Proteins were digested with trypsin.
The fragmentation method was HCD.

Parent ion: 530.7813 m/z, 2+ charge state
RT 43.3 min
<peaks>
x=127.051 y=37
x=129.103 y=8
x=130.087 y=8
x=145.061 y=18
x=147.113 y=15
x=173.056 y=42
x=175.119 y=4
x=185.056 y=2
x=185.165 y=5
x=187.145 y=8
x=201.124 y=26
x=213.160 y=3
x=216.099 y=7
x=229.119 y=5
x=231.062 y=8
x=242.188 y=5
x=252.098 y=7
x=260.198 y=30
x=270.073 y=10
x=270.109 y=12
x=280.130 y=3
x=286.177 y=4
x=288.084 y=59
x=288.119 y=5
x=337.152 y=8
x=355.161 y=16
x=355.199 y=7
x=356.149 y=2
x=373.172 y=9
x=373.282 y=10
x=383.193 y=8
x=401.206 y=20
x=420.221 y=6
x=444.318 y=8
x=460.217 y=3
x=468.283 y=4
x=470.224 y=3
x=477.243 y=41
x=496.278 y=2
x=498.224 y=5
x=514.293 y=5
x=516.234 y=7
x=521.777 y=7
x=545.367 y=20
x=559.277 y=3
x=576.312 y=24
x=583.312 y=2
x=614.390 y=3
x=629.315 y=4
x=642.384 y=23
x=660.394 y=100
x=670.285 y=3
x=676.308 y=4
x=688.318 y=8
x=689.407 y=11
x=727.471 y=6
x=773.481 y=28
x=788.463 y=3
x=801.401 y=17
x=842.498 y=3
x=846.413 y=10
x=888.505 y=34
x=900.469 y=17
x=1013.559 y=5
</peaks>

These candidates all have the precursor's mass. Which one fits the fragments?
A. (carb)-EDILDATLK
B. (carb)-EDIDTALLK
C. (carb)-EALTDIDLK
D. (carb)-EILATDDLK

It is B, (carb)-EDIDTALLK.

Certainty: 99%
Fragment assignments: y1-H2O = 129.103, y1-NH3 = 130.087, a1 = 145.061, y1 = 147.113, b1 = 173.056, int DI-CO = 201.124, int DI = 229.119, y2-H2O = 242.188, y2 = 260.198, b2-H2O = 270.073, int DTA-H2O = 270.109, int TAL = 286.177, b2 = 288.084, int DTA = 288.119, a3 = 373.172, y3 = 373.282, int IDTA = 401.206, y4 = 444.318, p-H2O²⁺ = 521.777, y5 = 545.367, y6-H2O = 642.384, y6 = 660.394, y7 = 773.481, y8 = 888.505